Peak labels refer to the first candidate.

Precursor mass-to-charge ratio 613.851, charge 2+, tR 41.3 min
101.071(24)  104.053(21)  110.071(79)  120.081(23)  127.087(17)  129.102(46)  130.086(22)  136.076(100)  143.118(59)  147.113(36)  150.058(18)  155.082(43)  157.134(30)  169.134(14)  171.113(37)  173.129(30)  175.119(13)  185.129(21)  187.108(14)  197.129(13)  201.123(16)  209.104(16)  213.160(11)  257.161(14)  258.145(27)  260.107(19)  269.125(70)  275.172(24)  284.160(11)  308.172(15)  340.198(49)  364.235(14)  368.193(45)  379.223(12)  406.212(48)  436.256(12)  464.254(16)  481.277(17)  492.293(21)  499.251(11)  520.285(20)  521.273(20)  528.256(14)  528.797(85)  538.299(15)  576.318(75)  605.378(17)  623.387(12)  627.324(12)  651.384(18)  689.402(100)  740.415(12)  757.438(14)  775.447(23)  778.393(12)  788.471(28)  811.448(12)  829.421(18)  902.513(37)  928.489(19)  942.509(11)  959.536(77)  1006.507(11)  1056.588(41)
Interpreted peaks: 101.071: immonium Q; 104.053: immonium M; 127.087: internal PG-CO; 129.102: y1-H2O; 130.086: y1-NH3; 143.118: a2; 147.113: y1; 155.082: internal PG; 171.113: b2; 213.160: internal VL; 257.161: y2-H2O; 258.145: y2-NH3; 260.107: internal MQ; 269.125: internal PGN; 275.172: y2; 368.193: internal PGNV; 406.212: y3; 481.277: internal PGNVL; 520.285: b6-H2O; 521.273: b6-NH3; 528.797: y10^2+; 538.299: b6; 576.318: y5; 623.387: a7; 651.384: b7; 689.402: y6; 788.471: y7; 902.513: y8; 942.509: y9-NH3; 959.536: y9; 1056.588: y10
Candidates, best first: {"VAPGNVLGIMQK": "99%"}
Modifications: none
Chemical formula: C54H95N15O15S
Calculated monoisotopic mass: 1225.6853 Da
Matched intensity: 61%
Bonds covered: 9 of 11
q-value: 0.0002
Neutral mass: 1225.687 Da
Peptide ends: one end was not made by the enzyme
Order taken from the database: V1-A2, G8-I9

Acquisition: enzyme=trypsin. How were the ions fragmented? By HCD.